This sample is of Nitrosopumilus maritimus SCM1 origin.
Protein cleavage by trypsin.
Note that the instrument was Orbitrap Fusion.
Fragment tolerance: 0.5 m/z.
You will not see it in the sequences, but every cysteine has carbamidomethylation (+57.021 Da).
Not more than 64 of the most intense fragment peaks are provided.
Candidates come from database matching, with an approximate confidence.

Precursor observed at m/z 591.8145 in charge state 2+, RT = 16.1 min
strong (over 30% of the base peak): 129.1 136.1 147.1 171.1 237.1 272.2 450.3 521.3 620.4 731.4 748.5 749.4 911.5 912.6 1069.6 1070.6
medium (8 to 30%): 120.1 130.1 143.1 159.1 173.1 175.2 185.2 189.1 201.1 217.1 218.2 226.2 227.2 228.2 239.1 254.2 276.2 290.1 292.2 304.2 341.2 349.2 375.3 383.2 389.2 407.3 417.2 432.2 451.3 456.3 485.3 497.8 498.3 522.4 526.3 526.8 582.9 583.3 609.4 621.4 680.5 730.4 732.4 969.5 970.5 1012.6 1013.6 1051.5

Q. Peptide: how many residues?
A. A total of 11 residues.

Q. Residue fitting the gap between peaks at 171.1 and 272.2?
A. The interval measures 101.1 and matches threonine (T), residue mass 101.0.

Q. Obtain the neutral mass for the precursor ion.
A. 1181.614 Da = 2 × (m/z − 1.00728).

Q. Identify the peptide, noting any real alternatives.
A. IGTYQVATMAK (prob. 99%)

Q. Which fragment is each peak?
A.
129.1,y1-18
136.1,immonium Y
143.1,a2
147.1,y1
171.1,b2
218.2,y2
254.2,b3-18
272.2,b3
349.2,y3
407.3,a4
417.2,b4-18
450.3,y4
451.3,y4+i
456.3,y8^2
521.3,y5
522.4,y5+i
582.9,precursor-18^2
620.4,y6
621.4,y6+i
730.4,y7-18
731.4,y7-17
732.4,y7-17+i
748.5,y7
749.4,y7+i
911.5,y8
912.6,y8+i
1012.6,y9
1013.6,y9+i
1051.5,y10-18
1069.6,y10
1070.6,y10+i

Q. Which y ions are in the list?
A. y1, y2, y3, y4, y5, y6, y7, y8, y9 and y10.